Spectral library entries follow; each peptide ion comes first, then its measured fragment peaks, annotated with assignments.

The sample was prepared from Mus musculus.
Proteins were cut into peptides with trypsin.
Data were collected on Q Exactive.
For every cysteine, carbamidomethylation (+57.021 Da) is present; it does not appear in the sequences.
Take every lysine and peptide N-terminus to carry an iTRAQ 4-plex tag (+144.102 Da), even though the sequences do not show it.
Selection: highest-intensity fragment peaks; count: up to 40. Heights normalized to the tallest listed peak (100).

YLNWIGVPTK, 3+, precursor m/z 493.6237
'110.071' '8'
'112.112' '8'
'120.081' '26'
'130.065' '17'
'136.076' '20' immonium Y
'145.108' '25' whole tag
'146.096' '44'
'159.092' '36' immonium W
'175.119' '19'
'228.182' '7'
'245.161' '24' y3 2+
'259.180' '41'
'287.176' '7'
'291.215' '94' y1
'305.160' '6'
'306.163' '7'
'308.172' '16' b1
'329.231' '7'
'347.195' '7'
'352.678' '6'
'388.267' '76'
'392.262' '55' y2
'402.247' '12'
'421.257' '14' b2
'422.256' '41'
'487.336' '6'
'489.315' '100' y3
'507.305' '7' a3
'535.300' '76' b3
'537.282' '13'
'579.290' '46'
'645.406' '12' y5
'692.376' '19'
'693.384' '41' a4
'700.347' '22'
'721.379' '47' b4
'761.395' '31'
'779.406' '19'
'874.472' '16'
'891.485' '12' b6
Certainty: 99%

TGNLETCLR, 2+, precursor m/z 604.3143
'110.071' '5'
'133.043' '7' immonium C(cam)
'145.108' '28' whole tag
'158.092' '8' y1-NH3
'175.119' '41' y1
'189.091' '9'
'216.146' '6'
'218.161' '14' a1
'246.157' '9' b1
'271.176' '6' y2-NH3
'274.180' '7'
'291.215' '44'
'303.120' '8'
'378.247' '46'
'390.283' '9'
'417.221' '15' b3
'431.207' '5' y3-NH3
'442.277' '10'
'491.331' '12'
'502.311' '7' a4
'527.294' '6'
'530.305' '10' b4
'549.281' '18' y4
'572.844' '17'
'595.802' '6' precursor-NH3 2+
'618.395' '5'
'659.348' '10' b5
'678.323' '11' y5
'700.363' '6'
'787.394' '8'
'791.408' '9' y6
'816.460' '5'
'916.437' '9'
'962.472' '34' y8
'1000.580' '11'
'1019.494' '9'
'1045.507' '7'
'1046.495' '7'
'1062.523' '7'
'1063.516' '100'
Certainty: 99%

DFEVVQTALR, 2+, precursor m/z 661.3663
'101.071' '11' immonium Q
'110.071' '21'
'120.081' '24' immonium F
'129.066' '10'
'136.076' '31'
'145.109' '30' whole tag
'147.076' '13'
'147.101' '15'
'158.092' '11' y1-NH3
'161.104' '49'
'175.119' '68' y1
'188.151' '26'
'260.136' '57' b1
'271.176' '10' y2-NH3
'288.202' '29' y2
'291.214' '67'
'315.214' '14'
'331.173' '20'
'356.110' '16'
'402.248' '16'
'407.206' '16' b2
'429.302' '14'
'430.243' '12'
'477.295' '22'
'490.311' '10'
'508.251' '11' a3
'509.321' '12'
'536.247' '62' b3
'559.285' '21'
'588.349' '17' y5
'635.314' '38' b4
'687.416' '42' y6
'706.352' '20'
'734.385' '16' b5
'786.484' '46' y7
'878.510' '17'
'915.528' '33' y8
'984.535' '23'
'1062.594' '59' y9
'1177.623' '100'
Certainty: 99%

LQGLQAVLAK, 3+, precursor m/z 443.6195
'101.071' '9' immonium Q
'110.071' '19'
'120.081' '76'
'136.076' '15'
'145.108' '46' whole tag
'159.092' '11'
'175.119' '19'
'228.182' '10'
'230.198' '14' a1
'258.193' '26' b1
'259.188' '16'
'263.139' '13'
'273.186' '30'
'291.215' '100' y1
'315.730' '18'
'329.728' '18'
'331.173' '11'
'362.252' '68' y2
'383.216' '15'
'386.251' '10' b2
'388.268' '15'
'392.263' '53'
'402.247' '9'
'416.261' '19'
'450.283' '19'
'475.336' '51' y3
'476.262' '9'
'478.278' '35'
'496.300' '17'
'521.321' '12'
'528.363' '15' a4
'539.332' '42' b4-NH3
'545.367' '11'
'549.316' '59'
'556.358' '39' b4
'573.385' '10'
'620.353' '62'
'684.417' '38' b5
'691.390' '25'
'755.454' '18' b6
Certainty: 99%